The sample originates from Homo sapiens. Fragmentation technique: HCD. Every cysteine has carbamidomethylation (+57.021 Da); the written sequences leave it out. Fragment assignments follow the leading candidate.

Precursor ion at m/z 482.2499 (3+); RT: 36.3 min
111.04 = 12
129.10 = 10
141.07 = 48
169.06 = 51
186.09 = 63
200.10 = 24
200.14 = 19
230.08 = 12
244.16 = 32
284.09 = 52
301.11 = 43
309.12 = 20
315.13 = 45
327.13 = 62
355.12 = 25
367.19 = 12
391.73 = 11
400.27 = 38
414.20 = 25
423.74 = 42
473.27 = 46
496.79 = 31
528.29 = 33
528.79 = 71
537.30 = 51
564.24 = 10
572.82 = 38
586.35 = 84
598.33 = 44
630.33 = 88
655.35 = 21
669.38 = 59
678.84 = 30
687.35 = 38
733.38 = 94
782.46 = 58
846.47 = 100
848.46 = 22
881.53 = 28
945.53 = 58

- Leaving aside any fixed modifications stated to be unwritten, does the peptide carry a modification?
  Yes. To report: oxidation on M8.

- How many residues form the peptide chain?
  12 residues long.

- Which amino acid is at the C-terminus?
  Lysine (K).

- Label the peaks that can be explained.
  244.16 -> y2, 400.27 -> y3, 586.35 -> y4, 733.38 -> y5, 367.19 -> y5++, 846.47 -> y6, 423.74 -> y6++, 945.53 -> y7, 473.27 -> y7++, 537.30 -> y8++, 572.82 -> y9++, 630.33 -> y10++, 687.35 -> y11++, 186.09 -> b2, 301.11 -> b3, 129.10 -> y1-H2O, 669.38 -> y5-CH4SO, 782.46 -> y6-CH4SO, 391.73 -> y6-CH4SO++, 881.53 -> y7-CH4SO, 528.79 -> y8-NH3++, 598.33 -> y10-CH4SO++, 655.35 -> y11-CH4SO++, 678.84 -> y11-NH3++, 169.06 -> b2-NH3, 284.09 -> b3-NH3, 355.12 -> b4-NH3, 200.10 -> int AQ, 230.08 -> int ND, 315.13 -> int DAQ, 414.20 -> int DAQV

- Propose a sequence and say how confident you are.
  - ANDAQVLM(ox)WRPK [0.99]

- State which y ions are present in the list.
  y2, y3, y4, y5, y6, y7, y8, y9, y10 and y11.

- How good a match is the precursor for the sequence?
  The theoretical value, m/z 482.2504, yields a relative error of -1.0 ppm.

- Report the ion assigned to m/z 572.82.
  The peak at m/z 572.82 is the ion y9++, which here means the last 9 residues (AQVLMWRPK), charge 2+.

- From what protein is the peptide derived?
  Protein FAM78A (FAM78A, Q5JUQ0), residues 259 to 270; the same sequence is also encoded elsewhere (other genes: 1).